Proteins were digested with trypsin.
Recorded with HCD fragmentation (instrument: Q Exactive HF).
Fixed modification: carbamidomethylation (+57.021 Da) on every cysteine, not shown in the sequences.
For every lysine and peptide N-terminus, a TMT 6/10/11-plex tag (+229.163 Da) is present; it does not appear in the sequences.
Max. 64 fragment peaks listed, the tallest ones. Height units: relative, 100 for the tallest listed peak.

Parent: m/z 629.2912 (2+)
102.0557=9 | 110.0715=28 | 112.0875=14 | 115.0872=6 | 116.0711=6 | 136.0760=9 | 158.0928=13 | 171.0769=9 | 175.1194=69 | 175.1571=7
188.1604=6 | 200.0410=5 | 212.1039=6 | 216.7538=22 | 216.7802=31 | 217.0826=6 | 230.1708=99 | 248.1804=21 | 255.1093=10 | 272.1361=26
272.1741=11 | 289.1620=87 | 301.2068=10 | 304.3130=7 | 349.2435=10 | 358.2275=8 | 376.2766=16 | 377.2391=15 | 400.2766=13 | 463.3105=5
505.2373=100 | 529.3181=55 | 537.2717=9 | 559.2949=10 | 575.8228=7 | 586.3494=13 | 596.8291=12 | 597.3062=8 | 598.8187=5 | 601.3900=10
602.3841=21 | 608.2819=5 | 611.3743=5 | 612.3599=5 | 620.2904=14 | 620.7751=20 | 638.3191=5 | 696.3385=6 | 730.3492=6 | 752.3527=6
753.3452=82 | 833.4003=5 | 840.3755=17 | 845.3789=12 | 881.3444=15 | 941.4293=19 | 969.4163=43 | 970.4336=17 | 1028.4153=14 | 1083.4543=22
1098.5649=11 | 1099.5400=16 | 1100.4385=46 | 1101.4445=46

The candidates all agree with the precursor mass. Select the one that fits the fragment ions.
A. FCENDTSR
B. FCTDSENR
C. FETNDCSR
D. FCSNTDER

Answer: B
Matched b and y ions stand at 5 for A, 11 for B, 4 for C and 5 for D.

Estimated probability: 0.99
Peak annotations: y1+ = 175.1194, y2+ = 289.1620, y4+ = 505.2373, y7+ = 881.3444, b1+ = 377.2391, b2+ = 537.2717, b3+ = 638.3191, b4+ = 753.3452, b5+ = 840.3755, b6+ = 969.4163, b7+ = 1083.4543, y1-NH3+ = 158.0928, y2-NH3+ = 272.1361, a1+ = 349.2435, a6+ = 941.4293, precursor-H2O++ = 620.2904, precursor-NH3++ = 620.7751, internal TD = 217.0826, Imm-E = 102.0557, Imm-R-NH3 = 112.0875, tag ion = 230.1708